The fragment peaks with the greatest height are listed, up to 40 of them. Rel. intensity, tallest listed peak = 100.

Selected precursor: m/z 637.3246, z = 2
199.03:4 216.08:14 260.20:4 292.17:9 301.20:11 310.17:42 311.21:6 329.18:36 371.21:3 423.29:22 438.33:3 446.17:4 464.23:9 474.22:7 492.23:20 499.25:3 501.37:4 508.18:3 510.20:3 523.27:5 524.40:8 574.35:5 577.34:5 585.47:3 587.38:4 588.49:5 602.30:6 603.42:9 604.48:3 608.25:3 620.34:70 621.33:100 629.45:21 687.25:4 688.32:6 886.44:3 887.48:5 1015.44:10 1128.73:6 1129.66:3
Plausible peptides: {"RASGEGEAQQLK": "90%"}
PTMs: none | Chemical formula: C51H88N18O20 | Mass error: -5.9 ppm | Intensity explained: 5% | Bond coverage: 4 of 11 | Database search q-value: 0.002 | Source protein: DNA/RNA-binding protein Alba-like domain-containing protein (AB1Y20_002190, A0AB34J9Y3) | Observed mass: 1272.635 Da
Identified fragments:
687.25 b7
587.38 y5
501.37 b5
260.20 y2
371.21 y3-NH3
499.25 y4-NH3
886.44 b9

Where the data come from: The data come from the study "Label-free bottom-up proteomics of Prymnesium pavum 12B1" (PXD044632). This one is from Prymnesium parvum. Sample conditions: strain: 12B1; material: lyophilized cell pellet; extract: tryptic peptides (urea/SDS lysate). The proteins underwent trypsin digestion. The instrument in this experiment was Orbitrap Fusion; ions were fragmented by CID. Fragment m/z values are accurate only to about 0.5.